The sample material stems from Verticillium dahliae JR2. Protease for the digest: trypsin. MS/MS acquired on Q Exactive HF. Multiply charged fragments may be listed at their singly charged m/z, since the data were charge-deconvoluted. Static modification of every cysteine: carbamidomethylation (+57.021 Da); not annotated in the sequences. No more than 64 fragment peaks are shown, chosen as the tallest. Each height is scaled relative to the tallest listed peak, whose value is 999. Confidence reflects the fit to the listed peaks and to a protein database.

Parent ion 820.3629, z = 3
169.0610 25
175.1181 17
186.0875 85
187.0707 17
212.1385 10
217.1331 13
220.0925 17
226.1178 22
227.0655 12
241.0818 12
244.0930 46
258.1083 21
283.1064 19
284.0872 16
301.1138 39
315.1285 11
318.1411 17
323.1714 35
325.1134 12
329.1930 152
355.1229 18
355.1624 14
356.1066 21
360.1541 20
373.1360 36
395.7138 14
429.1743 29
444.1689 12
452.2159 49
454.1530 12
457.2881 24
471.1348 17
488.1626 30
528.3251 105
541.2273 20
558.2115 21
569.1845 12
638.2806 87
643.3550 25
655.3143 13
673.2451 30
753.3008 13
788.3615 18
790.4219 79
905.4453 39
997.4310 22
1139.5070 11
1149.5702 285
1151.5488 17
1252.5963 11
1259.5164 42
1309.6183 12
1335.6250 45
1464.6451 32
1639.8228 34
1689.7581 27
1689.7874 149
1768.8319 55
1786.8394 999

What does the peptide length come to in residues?
It contains 22 residues.

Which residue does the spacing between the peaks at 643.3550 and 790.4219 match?
The peaks are 147.0669 apart, matching phenylalanine (F) with residue mass 147.0684.

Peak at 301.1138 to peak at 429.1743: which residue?
The residue mass of glutamine (Q) is 128.0586, which matches the gap of 128.0605.

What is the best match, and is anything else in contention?
NADQEDPPQEGEPFDFDAKPGR
Reliability: 99%
Close rivals: none in contention

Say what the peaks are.
- 169.0610: b2-NH3
- 175.1181: y1
- 186.0875: b2
- 187.0707: internal AD
- 226.1178: internal PQ
- 244.0930: internal DQ
- 258.1083: internal QE
- 283.1064: b3-H2O
- 284.0872: b3-NH3
- 301.1138: b3
- 315.1285: internal ADQ
- 323.1714: internal PPQ
- 329.1930: y3
- 355.1229: internal DQE-H2O
- 355.1624: internal PQE
- 360.1541: internal PFD
- 373.1360: internal DQE
- 395.7138: y7++
- 429.1743: b4
- 444.1689: internal ADQE
- 452.2159: internal PPQE
- 457.2881: y4
- 488.1626: internal DQED
- 528.3251: y5
- 541.2273: internal PQEGE
- 558.2115: b5
- 638.2806: internal PPQEGE
- 643.3550: y6
- 673.2451: b6
- 788.3615: y14-NH3++
- 790.4219: y7
- 905.4453: y8
- 1149.5702: y10
- 1335.6250: y12
- 1689.7874: y15
- 1768.8319: y16-H2O
- 1786.8394: y16

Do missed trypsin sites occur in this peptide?
No, none.

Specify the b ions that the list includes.
b2, b3, b4, b5 and b6.

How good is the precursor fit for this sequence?
Error in ppm: -0.2 (calculated m/z 820.3630).